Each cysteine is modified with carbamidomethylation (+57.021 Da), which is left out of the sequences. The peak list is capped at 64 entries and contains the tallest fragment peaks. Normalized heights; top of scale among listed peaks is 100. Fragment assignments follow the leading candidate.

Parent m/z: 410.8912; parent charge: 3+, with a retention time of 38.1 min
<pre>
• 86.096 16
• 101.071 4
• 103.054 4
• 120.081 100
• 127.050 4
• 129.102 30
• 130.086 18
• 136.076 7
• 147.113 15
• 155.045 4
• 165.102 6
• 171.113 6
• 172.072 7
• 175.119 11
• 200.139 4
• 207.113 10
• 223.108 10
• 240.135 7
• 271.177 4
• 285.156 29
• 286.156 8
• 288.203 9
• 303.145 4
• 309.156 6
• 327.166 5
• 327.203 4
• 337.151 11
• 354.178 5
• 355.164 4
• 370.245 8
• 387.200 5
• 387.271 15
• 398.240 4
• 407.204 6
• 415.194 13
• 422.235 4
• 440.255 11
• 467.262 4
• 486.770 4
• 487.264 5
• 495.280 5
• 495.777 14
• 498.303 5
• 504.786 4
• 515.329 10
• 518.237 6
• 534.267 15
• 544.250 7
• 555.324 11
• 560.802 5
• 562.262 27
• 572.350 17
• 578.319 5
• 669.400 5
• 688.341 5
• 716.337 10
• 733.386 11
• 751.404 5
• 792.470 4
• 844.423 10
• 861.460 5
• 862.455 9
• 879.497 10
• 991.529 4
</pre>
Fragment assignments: 175.119: y1 | 288.203: y2 | 387.271: y3 | 515.329: y4 | 572.350: y5 | 669.400: y6 | 415.194: b3 | 562.262: b4 | 716.337: b6 | 271.177: y2-NH3 | 370.245: y3-NH3 | 498.303: y4-NH3 | 555.324: y5-NH3 | 544.250: b4-H2O | 387.200: a3 | 534.267: a4 | 688.341: a6 | 285.156: int. GQV | 398.240: int. GQVL | 86.096: immonium L/I | 101.071: immonium Q | 120.081: immonium F
Ranking:
- EREFPGQVLR	0.99
Precursor mass error: +0.1 ppm | Explained intensity: 52% | Cleavages seen: 7 of 9 | Measured neutral mass: 1229.652 Da | Stretches of unproven order: E1-E3

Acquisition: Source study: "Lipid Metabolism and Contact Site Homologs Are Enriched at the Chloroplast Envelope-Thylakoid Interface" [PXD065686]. The sample was taken from Lathyrus oleraceus. Experimental condition: material: chloroplast membrane fraction; extract: sucrose gradient membrane fraction, in-gel tryptic digest. Protein cleavage by trypsin. Acquired on Orbitrap Eclipse.